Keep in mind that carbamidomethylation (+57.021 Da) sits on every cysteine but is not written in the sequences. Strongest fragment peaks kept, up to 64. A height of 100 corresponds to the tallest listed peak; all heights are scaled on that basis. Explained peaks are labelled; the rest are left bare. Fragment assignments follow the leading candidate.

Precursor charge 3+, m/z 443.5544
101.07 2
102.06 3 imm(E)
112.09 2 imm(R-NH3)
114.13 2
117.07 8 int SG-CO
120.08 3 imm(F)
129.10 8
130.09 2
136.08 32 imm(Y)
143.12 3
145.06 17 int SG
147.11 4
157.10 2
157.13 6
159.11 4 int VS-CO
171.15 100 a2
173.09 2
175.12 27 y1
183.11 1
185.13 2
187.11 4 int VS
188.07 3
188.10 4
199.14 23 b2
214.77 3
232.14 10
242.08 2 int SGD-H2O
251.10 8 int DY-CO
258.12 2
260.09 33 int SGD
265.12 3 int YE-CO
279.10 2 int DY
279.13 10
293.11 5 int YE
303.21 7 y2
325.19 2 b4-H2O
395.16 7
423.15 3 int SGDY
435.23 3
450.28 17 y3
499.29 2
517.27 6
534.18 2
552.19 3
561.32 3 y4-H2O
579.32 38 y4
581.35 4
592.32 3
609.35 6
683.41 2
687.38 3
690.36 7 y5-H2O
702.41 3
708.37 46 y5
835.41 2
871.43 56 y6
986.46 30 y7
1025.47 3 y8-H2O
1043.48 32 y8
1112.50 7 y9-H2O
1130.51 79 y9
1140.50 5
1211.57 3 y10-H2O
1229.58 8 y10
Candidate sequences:
  VVSGDYEEFKR, confident
Modified residues: none
Monoisotopic mass: 1327.6408 Da
Precursor mass error: +0.4 ppm
Intensity explained: 84%
Measured neutral mass: 1327.641 Da

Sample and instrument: The sample was prepared from Nicotiana benthamiana. Sample details: material: leaf; extract: streptavidin-enriched biotinylated proteins; treatment: biotin labelling; method: Q Exactive HF, top7; pooled peak list. Cleaved with trypsin. The peak lists were processed by MaxQuant, which moves fragments of known charge to their 1+ m/z.